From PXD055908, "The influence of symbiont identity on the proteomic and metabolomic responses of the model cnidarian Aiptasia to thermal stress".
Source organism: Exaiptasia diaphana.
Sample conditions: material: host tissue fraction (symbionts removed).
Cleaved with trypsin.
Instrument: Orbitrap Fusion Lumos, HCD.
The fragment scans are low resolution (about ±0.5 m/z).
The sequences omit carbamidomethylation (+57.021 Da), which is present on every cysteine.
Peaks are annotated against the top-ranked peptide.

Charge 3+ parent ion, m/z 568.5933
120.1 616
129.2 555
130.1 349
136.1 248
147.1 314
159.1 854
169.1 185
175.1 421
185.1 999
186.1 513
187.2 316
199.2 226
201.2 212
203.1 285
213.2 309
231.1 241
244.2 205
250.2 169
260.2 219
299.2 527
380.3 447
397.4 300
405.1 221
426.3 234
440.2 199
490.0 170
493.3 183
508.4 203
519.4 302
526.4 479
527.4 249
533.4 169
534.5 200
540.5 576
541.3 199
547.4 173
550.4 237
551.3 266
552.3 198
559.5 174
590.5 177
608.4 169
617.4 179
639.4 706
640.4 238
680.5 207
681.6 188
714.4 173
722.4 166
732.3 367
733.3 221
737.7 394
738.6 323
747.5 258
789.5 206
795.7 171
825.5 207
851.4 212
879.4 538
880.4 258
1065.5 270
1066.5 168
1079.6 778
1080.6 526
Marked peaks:
147.1 → y1
260.2 → y2
397.4 → y3
199.2 → y3++
526.4 → y4
639.4 → y5
825.5 → y6
737.7 → y11++
231.1 → b2
732.3 → b6
879.4 → b7
440.2 → b7++
1065.5 → b8
533.4 → b8++
129.2 → y1-H2O
380.3 → y3-NH3
203.1 → a2
120.1 → imm(F)
159.1 → imm(W)
640.4 → y5 13C
733.3 → b6 13C
880.4 → b7 13C
1066.5 → b8 13C
Top candidate: DDDDRDFWIEHIK
Confidence: very high, 99%
Modified residues: none
Chemical formula: C75H106N20O26
Mass error: -0.4 ppm
Share of listed intensity explained: 41%
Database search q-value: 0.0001